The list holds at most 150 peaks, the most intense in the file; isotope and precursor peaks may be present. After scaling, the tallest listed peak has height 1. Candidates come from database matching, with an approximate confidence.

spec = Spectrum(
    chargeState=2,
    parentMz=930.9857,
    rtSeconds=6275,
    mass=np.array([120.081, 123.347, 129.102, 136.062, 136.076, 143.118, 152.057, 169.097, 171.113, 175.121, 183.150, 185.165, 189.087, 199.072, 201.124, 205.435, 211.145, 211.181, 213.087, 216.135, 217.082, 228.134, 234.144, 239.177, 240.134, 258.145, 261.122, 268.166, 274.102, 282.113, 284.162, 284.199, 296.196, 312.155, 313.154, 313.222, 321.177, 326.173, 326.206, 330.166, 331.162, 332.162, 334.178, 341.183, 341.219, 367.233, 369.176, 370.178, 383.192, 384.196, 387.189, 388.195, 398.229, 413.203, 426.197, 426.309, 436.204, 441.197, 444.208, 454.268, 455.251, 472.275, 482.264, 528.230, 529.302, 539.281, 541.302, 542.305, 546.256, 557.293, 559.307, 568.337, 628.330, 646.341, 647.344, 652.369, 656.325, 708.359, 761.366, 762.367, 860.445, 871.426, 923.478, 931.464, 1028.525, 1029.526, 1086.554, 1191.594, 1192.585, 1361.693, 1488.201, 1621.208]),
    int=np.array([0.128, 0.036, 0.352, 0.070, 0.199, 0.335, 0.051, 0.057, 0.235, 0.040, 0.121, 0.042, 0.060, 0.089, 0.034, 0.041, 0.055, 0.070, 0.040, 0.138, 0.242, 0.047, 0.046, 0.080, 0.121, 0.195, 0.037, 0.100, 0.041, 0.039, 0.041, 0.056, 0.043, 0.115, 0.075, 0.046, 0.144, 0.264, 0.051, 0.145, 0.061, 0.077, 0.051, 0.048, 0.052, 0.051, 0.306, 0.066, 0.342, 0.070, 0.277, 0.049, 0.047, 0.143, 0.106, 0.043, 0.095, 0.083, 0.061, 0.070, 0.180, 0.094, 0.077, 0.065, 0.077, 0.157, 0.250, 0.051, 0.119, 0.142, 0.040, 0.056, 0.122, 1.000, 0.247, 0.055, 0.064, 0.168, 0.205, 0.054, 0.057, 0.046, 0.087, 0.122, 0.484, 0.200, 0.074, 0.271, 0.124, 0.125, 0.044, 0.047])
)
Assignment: GISELGIYPAVDPLDSKS
P(correct): 99%
Modifications: none
Calculated mass: 1859.9517 Da
Intensity explained: 72%
Bonds covered: 13 of 17
Neutral mass: 1859.957 Da
Peak assignments: 136.076 imm Y, 143.118 a2, 169.097 int. PA, 171.113 b2, 183.150 int. PL-CO, 189.087 int. SE-CO, 199.072 int. SE-H2O, 201.124 int. IS, 211.145 int. PL, 213.087 int. DP, 216.135 y2-H2O, 217.082 int. SE, 234.144 y2, 240.134 b3-H2O, 258.145 b3, 261.122 int. YP, 268.166 int. PAV, 284.199 int. LGI, 312.155 int. VDP, 321.177 y3, 326.173 int. DPL, 330.166 int. ISE, 331.162 int. DSK, 332.162 int. YPA, 334.178 int. GIY, 369.176 b4-H2O, 370.178 b4-H2O iso1, 383.192 int. PAVD, 384.196 int. PAVD iso1, 387.189 b4, 388.195 b4 iso1, 413.203 int. PLDS, 436.204 y4, 441.197 int. DPLD, 482.264 b5-H2O, 529.302 a6, 539.281 b6-H2O, 541.302 int. PLDSK, 542.305 int. PLDSK iso1, 557.293 b6, 628.330 y6-H2O, 646.341 y6, 647.344 y6 iso1, 652.369 b7-H2O, 761.366 y7, 762.367 y7 iso1, 860.445 y8, 1028.525 y10, 1029.526 y10 iso1, 1191.594 y11, 1361.693 y13

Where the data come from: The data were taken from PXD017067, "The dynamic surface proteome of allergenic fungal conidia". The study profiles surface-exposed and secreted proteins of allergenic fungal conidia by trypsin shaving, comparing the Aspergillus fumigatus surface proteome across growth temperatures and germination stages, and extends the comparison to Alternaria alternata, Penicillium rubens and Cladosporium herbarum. The sample: strain: CEA10; material: resting conidia. Digestion was done with trypsin. Acquisition was done on Q Exactive.